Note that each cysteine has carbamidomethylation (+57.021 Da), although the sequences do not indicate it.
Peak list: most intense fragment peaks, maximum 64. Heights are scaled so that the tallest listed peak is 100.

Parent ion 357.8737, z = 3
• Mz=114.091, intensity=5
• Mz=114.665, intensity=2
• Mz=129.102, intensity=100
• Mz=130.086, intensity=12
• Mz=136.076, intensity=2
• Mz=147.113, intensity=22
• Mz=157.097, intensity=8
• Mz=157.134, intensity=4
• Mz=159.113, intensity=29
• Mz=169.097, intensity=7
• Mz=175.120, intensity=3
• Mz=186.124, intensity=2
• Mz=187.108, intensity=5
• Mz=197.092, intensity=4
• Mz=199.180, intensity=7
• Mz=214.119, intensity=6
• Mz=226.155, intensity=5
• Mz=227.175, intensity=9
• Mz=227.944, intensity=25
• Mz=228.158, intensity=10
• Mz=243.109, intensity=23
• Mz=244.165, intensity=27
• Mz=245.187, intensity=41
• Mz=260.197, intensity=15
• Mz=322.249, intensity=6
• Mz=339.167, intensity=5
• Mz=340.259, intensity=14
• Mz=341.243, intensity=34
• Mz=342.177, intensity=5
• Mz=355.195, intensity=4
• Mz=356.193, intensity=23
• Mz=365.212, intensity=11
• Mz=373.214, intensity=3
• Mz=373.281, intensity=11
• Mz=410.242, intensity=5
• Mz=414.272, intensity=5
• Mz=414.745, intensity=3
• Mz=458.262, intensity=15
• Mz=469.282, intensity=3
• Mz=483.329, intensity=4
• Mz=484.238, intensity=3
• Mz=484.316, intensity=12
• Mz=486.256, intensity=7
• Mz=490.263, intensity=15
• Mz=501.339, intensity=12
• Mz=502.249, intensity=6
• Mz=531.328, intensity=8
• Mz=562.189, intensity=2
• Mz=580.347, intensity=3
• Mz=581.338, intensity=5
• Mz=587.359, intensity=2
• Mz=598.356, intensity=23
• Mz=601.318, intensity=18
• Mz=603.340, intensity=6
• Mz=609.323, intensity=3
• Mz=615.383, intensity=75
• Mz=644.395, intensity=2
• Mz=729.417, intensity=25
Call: GVSVKVEEPK (almost certain, 99%)
PTMs: none | Formula: C47H82N12O16 | Calculated monoisotopic mass: 1070.5972 Da | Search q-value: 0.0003 | Protein match: O-acetyl-ADP-ribose deacetylase MACROD1 isoform X1 (Macrod1, A0AAX6PIA8) | Taxon: Heterocephalus glaber | Observed mass: 1070.599 Da
Peak identities:
a2	129.102
y1-NH3	130.086
y1	147.113
b2	157.097
y3++	187.108
y2-H2O	226.155
y2	244.165
y3-H2O	355.195
y6++	365.212
int. VSVK	414.272
y7++	414.745
y8++	458.262
y4-H2O	484.238
int. KVEE	486.256
y4	502.249
y5	601.318
y6	729.417

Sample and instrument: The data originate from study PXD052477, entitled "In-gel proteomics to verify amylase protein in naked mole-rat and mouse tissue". The study covers Mus musculus and Heterocephalus glaber. The study asks how naked mole-rat hearts handle glycogen under anoxia and whether amylase protein is present in naked mole-rat and mouse organs. Heart, liver and brain homogenates from both species were separated by SDS-PAGE, and bands in the expected amylase size ranges were excised and analysed by proteomics to verify amylase. Experimental condition: extract: in-gel tryptic digest. The proteins had been digested by trypsin. MS2 spectra: HCD, acquired on Orbitrap Exploris 480.